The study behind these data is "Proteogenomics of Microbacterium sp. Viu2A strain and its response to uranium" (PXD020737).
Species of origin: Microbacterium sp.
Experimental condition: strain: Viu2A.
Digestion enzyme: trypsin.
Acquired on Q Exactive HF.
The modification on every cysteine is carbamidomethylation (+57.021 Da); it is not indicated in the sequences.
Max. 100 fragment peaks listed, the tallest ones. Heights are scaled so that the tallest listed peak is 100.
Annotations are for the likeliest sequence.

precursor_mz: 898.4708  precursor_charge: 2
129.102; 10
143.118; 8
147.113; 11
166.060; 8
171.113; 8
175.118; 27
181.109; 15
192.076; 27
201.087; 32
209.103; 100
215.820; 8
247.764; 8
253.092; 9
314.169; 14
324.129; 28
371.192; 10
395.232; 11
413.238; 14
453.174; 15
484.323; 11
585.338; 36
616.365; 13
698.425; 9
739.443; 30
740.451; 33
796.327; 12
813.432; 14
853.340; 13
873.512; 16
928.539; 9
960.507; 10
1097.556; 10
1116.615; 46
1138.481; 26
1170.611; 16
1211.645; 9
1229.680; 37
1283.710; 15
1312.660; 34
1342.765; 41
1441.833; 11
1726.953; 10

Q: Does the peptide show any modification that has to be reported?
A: No.

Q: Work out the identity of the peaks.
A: 143.118 -> a2, 171.113 -> b2, 175.118 -> y1, 371.192 -> b4, 585.338 -> y5, 698.425 -> y6, 813.432 -> y7, 960.507 -> y8, 1097.556 -> y9, 1312.660 -> y12

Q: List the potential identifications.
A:
1. AVAELGASHFDIPEAIR (99%)
Probably co-isolated: EAIVVLNQSTPGTPLVR, charge 2, m/z 897.51; its peaks: 201.087 -> b2, 314.169 -> b3, 413.238 -> b4, 484.323 -> y4, 739.443 -> y7